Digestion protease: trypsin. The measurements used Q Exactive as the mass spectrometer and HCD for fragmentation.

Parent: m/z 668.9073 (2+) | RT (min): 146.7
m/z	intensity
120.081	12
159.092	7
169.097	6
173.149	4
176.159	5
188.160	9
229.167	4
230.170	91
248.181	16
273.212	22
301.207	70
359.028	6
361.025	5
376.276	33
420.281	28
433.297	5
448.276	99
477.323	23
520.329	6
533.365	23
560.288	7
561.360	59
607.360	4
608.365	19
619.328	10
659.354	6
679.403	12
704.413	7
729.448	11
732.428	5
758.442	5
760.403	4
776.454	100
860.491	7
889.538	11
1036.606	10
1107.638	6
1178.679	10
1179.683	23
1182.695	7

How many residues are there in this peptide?
Peptide length = 8 residues.

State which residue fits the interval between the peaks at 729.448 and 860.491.
The difference is 131.043, which corresponds to methionine (M), residue mass 131.040.

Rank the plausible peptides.
[TMT6plex]-AFLPAMTK[TMT6plex]
Match confidence: 0.99

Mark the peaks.
immonium F (120.08); int PA (169.10); whole tag (230.17); a1 (273.21); b1 (301.21); y1 (376.28); a2 (420.28); b2 (448.28); y2 (477.32); a3 (533.37); b3 (561.36); y3 (608.37); y4 (679.40); b5 (729.45); y5-18 (758.44); y5 (776.45); b6 (860.49); y6 (889.54); y7 (1036.61)

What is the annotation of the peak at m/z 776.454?
For m/z 776.454, the assignment is y5: the last 5 residues (PAMTK), charge 1+.

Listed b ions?
b1, b2, b3, b5 and b6.

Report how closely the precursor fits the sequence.
By calculation the m/z is 668.9068, which means an error of +0.8 ppm.

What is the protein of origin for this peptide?
Estradiol 17-beta-dehydrogenase 11 (HSD17B11, Q8NBQ5), residues 154 to 161.